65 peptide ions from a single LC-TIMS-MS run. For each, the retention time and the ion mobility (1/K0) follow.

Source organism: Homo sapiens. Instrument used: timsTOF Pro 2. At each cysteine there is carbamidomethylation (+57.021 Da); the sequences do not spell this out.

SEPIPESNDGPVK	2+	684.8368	42.3	0.976
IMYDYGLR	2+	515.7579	57.2	0.901
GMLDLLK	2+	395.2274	73.8	0.783
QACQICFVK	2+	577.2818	49.6	0.924
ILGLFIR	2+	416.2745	76.9	0.815
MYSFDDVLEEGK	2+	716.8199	75.2	1.004
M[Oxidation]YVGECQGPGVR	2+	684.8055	36.4	0.966
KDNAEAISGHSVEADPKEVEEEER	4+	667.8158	42.7	0.968
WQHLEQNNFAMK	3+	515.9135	50.4	0.804
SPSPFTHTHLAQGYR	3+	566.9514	40.5	0.871
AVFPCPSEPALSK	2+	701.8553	61.1	0.994
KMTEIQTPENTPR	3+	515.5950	37.0	0.837
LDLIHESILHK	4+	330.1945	59.7	0.742
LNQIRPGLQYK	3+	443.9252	42.6	0.764
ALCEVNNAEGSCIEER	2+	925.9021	47.1	1.106
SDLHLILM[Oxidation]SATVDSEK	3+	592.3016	66.0	0.900
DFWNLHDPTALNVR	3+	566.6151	78.2	0.837
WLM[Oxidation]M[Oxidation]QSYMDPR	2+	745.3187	58.8	1.026
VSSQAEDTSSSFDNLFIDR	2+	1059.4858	77.3	1.197
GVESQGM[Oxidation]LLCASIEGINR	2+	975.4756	72.6	1.158
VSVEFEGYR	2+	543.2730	55.1	0.908
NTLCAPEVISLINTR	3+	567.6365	84.1	0.886
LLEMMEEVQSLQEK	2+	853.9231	81.3	1.092
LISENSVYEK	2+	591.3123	42.7	0.945
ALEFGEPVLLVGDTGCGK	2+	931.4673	86.5	1.137
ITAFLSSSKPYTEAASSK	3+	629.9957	55.3	0.893
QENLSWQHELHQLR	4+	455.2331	54.8	0.796
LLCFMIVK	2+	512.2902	78.6	0.866
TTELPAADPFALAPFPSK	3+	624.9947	91.8	0.934
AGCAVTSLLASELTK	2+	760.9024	79.8	1.061
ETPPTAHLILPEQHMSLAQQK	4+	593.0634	62.2	0.928
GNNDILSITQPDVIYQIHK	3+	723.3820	79.8	0.975
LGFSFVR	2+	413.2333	65.5	0.791
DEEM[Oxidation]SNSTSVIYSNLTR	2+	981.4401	64.1	1.166
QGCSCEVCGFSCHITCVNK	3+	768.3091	52.5	1.009
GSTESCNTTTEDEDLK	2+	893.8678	32.2	1.074
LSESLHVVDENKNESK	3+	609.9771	35.3	0.905
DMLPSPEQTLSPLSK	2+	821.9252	77.7	1.086
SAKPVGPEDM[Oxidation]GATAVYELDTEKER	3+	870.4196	53.8	1.139
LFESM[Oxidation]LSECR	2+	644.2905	52.8	0.965
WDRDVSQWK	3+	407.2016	43.6	0.743
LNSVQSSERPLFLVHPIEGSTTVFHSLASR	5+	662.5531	78.7	0.964
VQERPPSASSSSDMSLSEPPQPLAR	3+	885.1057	58.2	1.023
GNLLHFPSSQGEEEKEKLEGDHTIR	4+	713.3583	54.9	0.963
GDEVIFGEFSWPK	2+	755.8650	90.3	1.059
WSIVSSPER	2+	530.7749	54.6	0.862
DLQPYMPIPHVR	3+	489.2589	69.4	0.792
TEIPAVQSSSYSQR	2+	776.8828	47.5	1.059
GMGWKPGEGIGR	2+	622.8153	46.8	0.953
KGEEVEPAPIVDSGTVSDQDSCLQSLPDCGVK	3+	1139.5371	71.5	1.172
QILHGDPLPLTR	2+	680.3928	59.0	1.010
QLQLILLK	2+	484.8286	76.6	0.871
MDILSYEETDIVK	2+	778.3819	78.9	1.052
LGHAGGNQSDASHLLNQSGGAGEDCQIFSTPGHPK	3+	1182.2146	56.4	1.147
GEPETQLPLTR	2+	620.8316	53.5	0.935
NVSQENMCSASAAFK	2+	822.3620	49.3	1.072
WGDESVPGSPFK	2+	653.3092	63.2	0.945
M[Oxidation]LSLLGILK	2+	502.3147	86.3	0.868
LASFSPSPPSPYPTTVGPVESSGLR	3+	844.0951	77.9	1.062
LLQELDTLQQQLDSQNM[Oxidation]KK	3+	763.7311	73.8	1.011
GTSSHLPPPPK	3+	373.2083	28.9	0.738
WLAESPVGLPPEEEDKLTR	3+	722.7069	73.1	0.911
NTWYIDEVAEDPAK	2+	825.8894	70.1	1.066
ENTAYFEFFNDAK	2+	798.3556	79.0	1.037
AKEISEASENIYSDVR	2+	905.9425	50.8	1.138